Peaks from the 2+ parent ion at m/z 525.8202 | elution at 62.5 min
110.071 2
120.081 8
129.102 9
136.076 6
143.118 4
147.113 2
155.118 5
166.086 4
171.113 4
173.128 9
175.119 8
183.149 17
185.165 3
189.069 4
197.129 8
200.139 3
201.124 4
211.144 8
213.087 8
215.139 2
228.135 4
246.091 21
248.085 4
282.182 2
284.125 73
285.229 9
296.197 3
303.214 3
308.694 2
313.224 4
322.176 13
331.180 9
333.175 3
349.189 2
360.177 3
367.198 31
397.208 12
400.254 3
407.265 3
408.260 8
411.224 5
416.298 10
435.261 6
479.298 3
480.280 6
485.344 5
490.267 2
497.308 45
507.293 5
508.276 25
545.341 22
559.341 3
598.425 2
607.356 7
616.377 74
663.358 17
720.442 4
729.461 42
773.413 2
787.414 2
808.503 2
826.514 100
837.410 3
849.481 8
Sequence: (-17.03)-QLPLAELKR
Certainty: 99%
PTMs: cyclisation to pyroglutamate on the N-terminus; Calculated monoisotopic mass: 1049.6233 Da; Bond coverage: 7 of 8; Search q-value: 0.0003; Stretches of unproven order: Q1-L2
Fragment assignments: 175.119 y1 | 303.214 y2 | 416.298 y3 | 545.341 y4 | 616.377 y5 | 308.694 y5²⁺ | 729.461 y6 | 826.514 y7 | 322.176 b3 | 435.261 b4 | 808.503 y7-H2O | 197.129 a2 | 407.265 a4 | 282.182 int PLA | 411.224 int PLAE

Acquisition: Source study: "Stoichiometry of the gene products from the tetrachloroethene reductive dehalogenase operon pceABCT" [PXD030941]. Proteolytic enzyme: trypsin. Instrument = Orbitrap Exploris 480.